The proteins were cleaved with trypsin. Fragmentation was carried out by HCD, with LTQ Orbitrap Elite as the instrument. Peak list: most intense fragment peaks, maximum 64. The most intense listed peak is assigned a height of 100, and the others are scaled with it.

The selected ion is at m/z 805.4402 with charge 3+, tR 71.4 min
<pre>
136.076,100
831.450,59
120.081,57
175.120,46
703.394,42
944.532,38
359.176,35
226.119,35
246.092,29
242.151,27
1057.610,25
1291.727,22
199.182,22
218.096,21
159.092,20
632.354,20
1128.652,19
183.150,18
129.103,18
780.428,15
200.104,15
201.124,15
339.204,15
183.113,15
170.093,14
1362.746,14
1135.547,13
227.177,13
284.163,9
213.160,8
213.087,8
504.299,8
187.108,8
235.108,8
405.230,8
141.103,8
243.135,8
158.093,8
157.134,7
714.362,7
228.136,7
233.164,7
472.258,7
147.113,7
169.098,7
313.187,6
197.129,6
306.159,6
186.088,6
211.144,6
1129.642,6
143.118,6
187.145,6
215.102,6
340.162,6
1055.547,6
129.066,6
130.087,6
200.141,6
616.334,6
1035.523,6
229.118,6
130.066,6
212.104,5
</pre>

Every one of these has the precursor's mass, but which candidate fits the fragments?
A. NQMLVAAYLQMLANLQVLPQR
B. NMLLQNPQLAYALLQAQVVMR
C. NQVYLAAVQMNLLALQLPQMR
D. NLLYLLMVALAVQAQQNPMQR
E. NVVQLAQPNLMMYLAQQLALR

B; NMLLQNPQLAYALLQAQVVMR. Tally of matched b and y ions: 1 for A, 16 for B, 2 for C, 2 for D and 3 for E.

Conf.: near certain
Identified fragments: 175.120 is y_1; 306.159 is y_2; 405.230 is y_3; 504.299 is y_4; 632.354 is y_5; 703.394 is y_6; 831.450 is y_7; 944.532 is y_8; 1057.610 is y_9; 1128.652 is y_10; 1291.727 is y_11; 1362.746 is y_12; 246.092 is b_2; 359.176 is b_3; 472.258 is b_4; 714.362 is b_6; 158.093 is y_1-17; 1035.523 is b_9-17; 218.096 is a_2; 199.182 is internal LL-28; 200.104 is internal QA; 200.141 is internal QV-28; 212.104 is internal NP; 226.119 is internal PQ; 227.177 is internal LL; 228.136 is internal QV; 235.108 is internal AY; 242.151 is internal LQ; 313.187 is internal QLA; 339.204 is internal PQL; 340.162 is internal QNP; 136.076 is immonium Y